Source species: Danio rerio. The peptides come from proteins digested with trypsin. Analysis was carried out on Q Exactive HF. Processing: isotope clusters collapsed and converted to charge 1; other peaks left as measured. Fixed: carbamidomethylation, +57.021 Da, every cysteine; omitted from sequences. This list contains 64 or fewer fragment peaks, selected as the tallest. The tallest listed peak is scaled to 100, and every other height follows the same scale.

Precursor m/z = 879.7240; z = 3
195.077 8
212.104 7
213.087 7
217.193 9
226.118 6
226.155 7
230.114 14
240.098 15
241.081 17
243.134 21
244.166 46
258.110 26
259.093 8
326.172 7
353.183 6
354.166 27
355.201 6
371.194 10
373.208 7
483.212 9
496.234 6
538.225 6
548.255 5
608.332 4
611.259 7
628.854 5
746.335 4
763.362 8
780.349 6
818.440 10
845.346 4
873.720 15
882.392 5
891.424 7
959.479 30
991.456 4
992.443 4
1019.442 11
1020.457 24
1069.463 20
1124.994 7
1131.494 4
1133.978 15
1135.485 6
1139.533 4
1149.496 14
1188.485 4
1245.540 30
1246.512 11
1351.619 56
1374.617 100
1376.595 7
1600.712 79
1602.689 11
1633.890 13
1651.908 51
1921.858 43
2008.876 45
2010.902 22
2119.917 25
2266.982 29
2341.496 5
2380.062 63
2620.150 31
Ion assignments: 1374.617 (y11); 1600.712 (y13); 2380.062 (y20); 244.166 (y2); 2008.876 (y17); 1921.858 (y16); 1245.540 (b11-H2O); 2266.982 (y19); 354.166 (b3-NH3); 258.110 (b2); 2119.917 (y18-H2O); 1020.457 (y8); 243.134 (EL internal); 1069.463 (y18++); 241.081 (b2-NH3); 873.720 (parent-H2O+++); 1133.978 (y19++); 240.098 (b2-H2O); 1149.496 (y9); 230.114 (a2); 1246.512 (b11-NH3); 1019.442 (b9-H2O); 371.194 (b3); 483.212 (b4-NH3); 259.093 (EE internal); 763.362 (y6); 611.259 (b5-H2O); 226.155 (y2-H2O); 373.208 (y3); 891.424 (y7); 1124.994 (y19-H2O++); 353.183 (b3-H2O); 355.201 (y3-H2O); 226.118 (PQ internal); 882.392 (b8-H2O); 1188.485 (b20-H2O++); 746.335 (y6-NH3); 1131.494 (y9-H2O)
Peptide: QELEESPSHPEPQEEQNFEEPK [0.99]
Chemical formula: C112H165N29O45 | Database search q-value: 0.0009 | Source protein: Heterogeneous nuclear ribonucleoprotein U-like protein 1 (hnrnpul1l, A0A8M1RF06) | Position in protein: 149-170 | Neutral mass: 2636.150 Da